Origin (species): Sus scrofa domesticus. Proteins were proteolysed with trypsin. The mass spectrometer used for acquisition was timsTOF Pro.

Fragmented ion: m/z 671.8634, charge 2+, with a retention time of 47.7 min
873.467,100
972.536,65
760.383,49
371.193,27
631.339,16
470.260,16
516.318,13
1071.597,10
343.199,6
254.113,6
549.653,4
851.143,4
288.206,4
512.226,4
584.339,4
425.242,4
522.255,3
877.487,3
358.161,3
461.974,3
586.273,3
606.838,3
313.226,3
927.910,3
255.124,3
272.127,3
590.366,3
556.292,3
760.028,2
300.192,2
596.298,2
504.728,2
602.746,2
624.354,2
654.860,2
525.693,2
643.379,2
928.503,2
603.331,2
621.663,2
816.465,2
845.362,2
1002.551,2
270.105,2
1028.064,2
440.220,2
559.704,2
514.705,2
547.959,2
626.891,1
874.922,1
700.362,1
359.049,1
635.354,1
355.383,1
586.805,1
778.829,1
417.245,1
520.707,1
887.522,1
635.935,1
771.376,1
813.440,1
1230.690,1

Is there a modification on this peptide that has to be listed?
Yes. On the peptide: acetylation on the N-terminus.

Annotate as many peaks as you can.
y2 +LR at 288.206 | y3 +E at 417.245 | y4 +V at 516.318 | y5 +D at 631.339 | y6 +E at 760.383 | y7 +L at 873.467 | y8 +V at 972.536 | y9 +V at 1071.597 | b3 +[+42.0106]-AGT at 272.127 | b4 +V at 371.193 | b5 +V at 470.260 | b3-H2O at 254.113 | a4 at 343.199 | TVV internal at 300.192 | LED internal at 358.161

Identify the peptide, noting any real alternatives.
1) [+42.0106]-AGTVVLEDVELR (prob. 0.99)